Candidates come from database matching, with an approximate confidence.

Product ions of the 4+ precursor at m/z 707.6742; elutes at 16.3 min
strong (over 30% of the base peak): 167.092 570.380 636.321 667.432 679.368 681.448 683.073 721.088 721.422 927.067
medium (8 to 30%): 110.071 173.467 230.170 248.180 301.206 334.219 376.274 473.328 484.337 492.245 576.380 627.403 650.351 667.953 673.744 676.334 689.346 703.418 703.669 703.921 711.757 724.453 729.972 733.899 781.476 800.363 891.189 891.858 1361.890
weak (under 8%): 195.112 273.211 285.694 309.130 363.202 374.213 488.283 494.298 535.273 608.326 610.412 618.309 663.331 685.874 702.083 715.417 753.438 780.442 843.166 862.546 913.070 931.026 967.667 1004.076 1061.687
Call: (tmt)-APVIK(tmt)PSPLPPPAEH(cam)NPPPK(tmt) [probable]
Molecular formula: C124[13C]12H218N29[15N]3O32; Calculated monoisotopic mass: 2826.6729 Da; Mass error: -1.8 ppm; Share of listed intensity explained: 66%; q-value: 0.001; From protein: ATP citrate synthase (CTHT_0015970, G0S248); Organism: Chaetomium thermophilum; Measured neutral mass: 2826.668 Da; Order taken from the database: P2-I4, P6-S7, P8-L9, P11-A13
Ions assigned:
| m/z | ion |
|---|---|
| 667.43 | y4 |
| 681.45 | b9^2 |
| 721.42 | b16^3 iso1 |
| 927.07 | b14^2 |
| 721.09 | b16^3 |
| 570.38 | y3 |
| 683.07 | b15^3 |
| 473.33 | y2 |
| 484.34 | b5^2 |
| 230.17 | tag ion |
| 703.67 | prec-17^4 iso1 |
| 733.90 | y11^2 |
| 492.25 | internal PPPAE |
| 301.21 | b1 |
| 1361.89 | b9 |
| 576.38 | b7^2 |
| 376.27 | y1 |
| 703.92 | prec-17^4 iso2 |
| 781.48 | y5 |
| 703.42 | prec-17^4 |
| 334.22 | y4^2 |
| 729.97 | b10^2 |
| 110.07 | immonium H |
| 285.69 | y3^2 |
| 273.21 | a1 |
| 967.67 | b5 |
| 843.17 | y19^3 |
| 363.20 | internal PPPA |
| 309.13 | internal H(cam)N |
| 488.28 | y6^2 |
| 862.55 | b13^2 |
| 610.41 | b4 |
| 753.44 | b17^3 |
| 195.11 | internal PP |

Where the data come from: The sample is from Thermochaetoides thermophila. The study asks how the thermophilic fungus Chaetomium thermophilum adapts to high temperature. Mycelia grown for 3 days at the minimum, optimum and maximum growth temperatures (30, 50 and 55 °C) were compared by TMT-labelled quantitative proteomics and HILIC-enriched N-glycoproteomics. Sample details: strain: CGMCC 3.17990; material: mycelium; medium: CCM medium; time: 3 days growth; temperature: 30, 50 and 55 °C mixed in one TMT set; fraction: 1. Proteolysis was carried out with trypsin. Acquisition: HCD on Q Exactive Plus.